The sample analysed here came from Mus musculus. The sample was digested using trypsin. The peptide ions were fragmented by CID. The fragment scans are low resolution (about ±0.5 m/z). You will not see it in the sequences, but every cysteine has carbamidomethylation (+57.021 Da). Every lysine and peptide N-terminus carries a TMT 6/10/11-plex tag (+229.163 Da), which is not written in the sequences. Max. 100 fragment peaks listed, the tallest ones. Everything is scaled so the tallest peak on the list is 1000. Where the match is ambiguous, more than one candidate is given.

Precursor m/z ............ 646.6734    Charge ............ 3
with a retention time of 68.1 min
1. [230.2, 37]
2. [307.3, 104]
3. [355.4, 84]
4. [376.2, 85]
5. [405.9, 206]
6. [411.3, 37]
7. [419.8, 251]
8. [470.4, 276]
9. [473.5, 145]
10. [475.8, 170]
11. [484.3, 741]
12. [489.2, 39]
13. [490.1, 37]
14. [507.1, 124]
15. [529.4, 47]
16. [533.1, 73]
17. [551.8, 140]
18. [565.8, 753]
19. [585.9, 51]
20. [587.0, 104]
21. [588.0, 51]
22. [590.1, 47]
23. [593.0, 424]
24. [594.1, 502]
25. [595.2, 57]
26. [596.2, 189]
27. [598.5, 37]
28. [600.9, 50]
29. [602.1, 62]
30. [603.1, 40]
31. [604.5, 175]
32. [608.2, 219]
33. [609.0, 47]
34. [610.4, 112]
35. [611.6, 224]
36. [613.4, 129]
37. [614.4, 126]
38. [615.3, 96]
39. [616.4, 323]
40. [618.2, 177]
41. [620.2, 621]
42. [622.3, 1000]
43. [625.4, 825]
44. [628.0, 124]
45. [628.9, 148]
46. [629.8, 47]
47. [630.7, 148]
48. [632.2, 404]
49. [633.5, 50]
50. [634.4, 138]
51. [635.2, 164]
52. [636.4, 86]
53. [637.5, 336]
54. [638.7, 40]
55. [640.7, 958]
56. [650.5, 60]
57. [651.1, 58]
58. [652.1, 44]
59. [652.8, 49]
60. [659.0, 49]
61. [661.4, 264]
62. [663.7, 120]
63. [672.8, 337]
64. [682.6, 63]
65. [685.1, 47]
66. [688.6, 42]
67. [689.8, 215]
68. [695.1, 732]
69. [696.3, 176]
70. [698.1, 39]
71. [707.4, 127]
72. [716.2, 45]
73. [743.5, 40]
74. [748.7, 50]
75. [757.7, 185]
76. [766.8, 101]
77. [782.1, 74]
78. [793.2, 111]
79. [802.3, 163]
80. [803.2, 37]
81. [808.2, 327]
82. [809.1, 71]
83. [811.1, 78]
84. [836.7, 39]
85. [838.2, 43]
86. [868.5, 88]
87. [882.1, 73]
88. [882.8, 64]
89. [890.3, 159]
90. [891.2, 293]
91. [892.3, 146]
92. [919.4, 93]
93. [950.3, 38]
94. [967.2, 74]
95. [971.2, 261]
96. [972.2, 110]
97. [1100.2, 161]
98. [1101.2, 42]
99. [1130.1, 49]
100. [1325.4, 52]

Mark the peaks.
[(307.3, "b3^2+"), (405.9, "y3"), (419.8, "b5^2+"), (484.3, "b6^2+"), (507.1, "y4"), (565.8, "b7^2+"), (594.1, "y5"), (596.2, "b3-NH3"), (613.4, "b8-H2O^2+ or b3"), (622.3, "b8^2+"), (640.7, "parent-H2O^3+"), (663.7, "b9-H2O^2+ or y11^2+"), (672.8, "b9^2+"), (695.1, "y6"), (696.3, "y6 isotope"), (707.4, "b10-H2O^2+"), (716.2, "b10^2+"), (757.7, "b11-H2O^2+"), (766.8, "b11^2+"), (793.2, "b12-H2O^2+"), (802.3, "b12^2+"), (808.2, "y7"), (809.1, "y7 isotope"), (838.2, "b5"), (950.3, "b6-NH3"), (967.2, "b6"), (971.2, "y8"), (972.2, "y8 isotope"), (1100.2, "y9"), (1101.2, "y9 isotope"), (1325.4, "y11")]

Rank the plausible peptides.
#1 RLNPQEYLTSTACR (99%)

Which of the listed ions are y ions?
y3, y4, y5, y6, y7, y8, y9 and y11.